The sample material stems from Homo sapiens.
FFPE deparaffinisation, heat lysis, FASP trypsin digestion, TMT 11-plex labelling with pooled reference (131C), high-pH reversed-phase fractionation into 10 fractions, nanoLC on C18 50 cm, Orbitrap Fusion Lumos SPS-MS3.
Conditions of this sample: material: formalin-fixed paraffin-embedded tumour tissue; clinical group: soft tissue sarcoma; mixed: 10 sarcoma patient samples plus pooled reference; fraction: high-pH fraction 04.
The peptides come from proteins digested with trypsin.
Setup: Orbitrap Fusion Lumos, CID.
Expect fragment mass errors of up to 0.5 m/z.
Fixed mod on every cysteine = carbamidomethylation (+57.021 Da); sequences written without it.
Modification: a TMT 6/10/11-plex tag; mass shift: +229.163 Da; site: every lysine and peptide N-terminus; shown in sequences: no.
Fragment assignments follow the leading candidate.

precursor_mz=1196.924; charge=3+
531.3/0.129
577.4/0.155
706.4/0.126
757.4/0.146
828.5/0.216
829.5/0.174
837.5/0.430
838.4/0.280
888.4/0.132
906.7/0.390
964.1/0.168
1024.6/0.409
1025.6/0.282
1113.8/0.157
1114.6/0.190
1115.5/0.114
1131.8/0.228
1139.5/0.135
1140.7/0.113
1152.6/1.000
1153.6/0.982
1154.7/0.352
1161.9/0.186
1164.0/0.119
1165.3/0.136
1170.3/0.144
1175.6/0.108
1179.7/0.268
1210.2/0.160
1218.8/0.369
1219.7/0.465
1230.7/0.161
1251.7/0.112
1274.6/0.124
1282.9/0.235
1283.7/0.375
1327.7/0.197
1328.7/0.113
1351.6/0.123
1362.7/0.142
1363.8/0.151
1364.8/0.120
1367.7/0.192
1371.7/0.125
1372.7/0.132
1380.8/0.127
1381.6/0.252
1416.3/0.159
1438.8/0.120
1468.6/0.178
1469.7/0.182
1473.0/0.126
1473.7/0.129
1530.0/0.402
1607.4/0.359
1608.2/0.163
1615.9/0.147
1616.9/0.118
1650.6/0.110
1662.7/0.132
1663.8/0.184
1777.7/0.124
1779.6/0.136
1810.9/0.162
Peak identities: y3 = 577.4 | y4 = 706.4 | b5 = 828.5 | y5 = 837.5 | y5 M+1 = 838.4 | b7 = 1024.6 | b7 M+1 = 1025.6 | b8 = 1152.6 | y19-H2O 2+ = 1210.2 | y19 2+ = 1218.8 | y9 = 1251.7 | b20 2+ = 1283.7 | b10 = 1362.7 | b10 M+1 = 1363.8 | b22-H2O 2+ = 1367.7 | y22 2+ = 1381.6 | y11 = 1468.6 | y11 M+1 = 1469.7 | b26 2+ = 1607.4 | y26 2+ or y12 = 1615.9 | b14 = 1810.9
Possible peptides: {"ELLENPVQPIN[Deamidated]DMSYFGCLDSVMENSK": "30%", "ELLEN[Deamidated]PVQPINDMSYFGCLDSVMENSK": "30%", "ELLENPVQ[Deamidated]PINDMSYFGCLDSVMENSK": "15%"}
Precursor neutral mass: 3587.750 Da